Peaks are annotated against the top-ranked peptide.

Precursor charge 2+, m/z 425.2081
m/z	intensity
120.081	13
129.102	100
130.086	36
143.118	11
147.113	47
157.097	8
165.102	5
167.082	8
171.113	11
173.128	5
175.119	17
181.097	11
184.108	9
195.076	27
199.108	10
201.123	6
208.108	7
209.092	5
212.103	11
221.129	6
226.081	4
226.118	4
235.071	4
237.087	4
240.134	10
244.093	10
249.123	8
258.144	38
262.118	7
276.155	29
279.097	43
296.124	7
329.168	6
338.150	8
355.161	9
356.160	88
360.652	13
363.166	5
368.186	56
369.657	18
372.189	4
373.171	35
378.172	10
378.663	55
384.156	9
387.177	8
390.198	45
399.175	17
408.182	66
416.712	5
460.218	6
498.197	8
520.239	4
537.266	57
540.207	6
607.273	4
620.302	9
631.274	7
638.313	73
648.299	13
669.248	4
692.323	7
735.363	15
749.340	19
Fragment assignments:
147.113  y1
276.155  y2
390.198  y3
537.266  y4
638.313  y5
735.363  y6
368.186  y6 2+
212.103  b2
460.218  b4
129.102  y1-H2O
130.086  y1-NH3
258.144  y2-H2O
372.189  y3-H2O
373.171  y3-NH3
520.239  y4-NH3
620.302  y5-H2O
195.076  b2-NH3
296.124  b3-NH3
184.108  a2
171.113  int PT-CO
181.097  int PT-H2O
199.108  int PT
221.129  int TF-CO
226.081  int NE-H2O
244.093  int NE
249.123  int TF
262.118  int FN
363.166  int TFN
120.081  imm. F
Putative IDs:
  NPTFNEK - near certain
Modified residues: none
Formula: C37H56N10O13
Monoisotopic mass: 848.4028 Da
Error: -1.4 ppm
Share of listed intensity explained: 57%
Cleavages seen: 6 of 6
Neutral mass: 848.402 Da

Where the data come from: Sampled organism(s): Marchantia polymorpha. The proteins had been digested by trypsin. Setup: Orbitrap Exploris 480, HCD.